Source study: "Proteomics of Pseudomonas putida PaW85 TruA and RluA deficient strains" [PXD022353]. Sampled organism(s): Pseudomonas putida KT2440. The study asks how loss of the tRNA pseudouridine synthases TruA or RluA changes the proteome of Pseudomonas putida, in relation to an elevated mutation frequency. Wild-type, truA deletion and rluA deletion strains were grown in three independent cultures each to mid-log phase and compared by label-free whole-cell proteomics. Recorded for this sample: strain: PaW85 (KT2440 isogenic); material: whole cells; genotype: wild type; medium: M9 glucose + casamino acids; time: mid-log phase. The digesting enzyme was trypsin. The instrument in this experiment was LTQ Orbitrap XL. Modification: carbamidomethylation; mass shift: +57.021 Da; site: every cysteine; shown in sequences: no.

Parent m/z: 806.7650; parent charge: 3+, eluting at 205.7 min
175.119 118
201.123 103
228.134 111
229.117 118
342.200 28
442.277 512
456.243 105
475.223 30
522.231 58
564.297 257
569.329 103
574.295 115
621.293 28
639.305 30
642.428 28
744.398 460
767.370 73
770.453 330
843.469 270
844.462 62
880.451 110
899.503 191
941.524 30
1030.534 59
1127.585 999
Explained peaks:
- y1, 175.119
- y4, 442.277
- y8, 770.453
- y9, 899.503
- y10, 1030.534
- y11, 1127.585
- y11++, 564.297
- b6, 639.305
- b7, 767.370
- b8, 880.451
- b5-H2O, 522.231
- b6-H2O, 621.293
- int(VQ), 228.134
Candidates, best first:
  EQNPAVQIIGLQPMEGSAIPGIR - 90%
Calculated monoisotopic mass: 2417.2737 Da; Error: -0.2 ppm; Matched intensity: 66%; Backbone bonds with an ion: 9 of 22; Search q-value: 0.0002; Protein match: Cysteine synthase (cysM, Q88MC0); Position in protein: 192-214; Protein's organism: Pseudomonas putida; Neutral mass: 2417.273 Da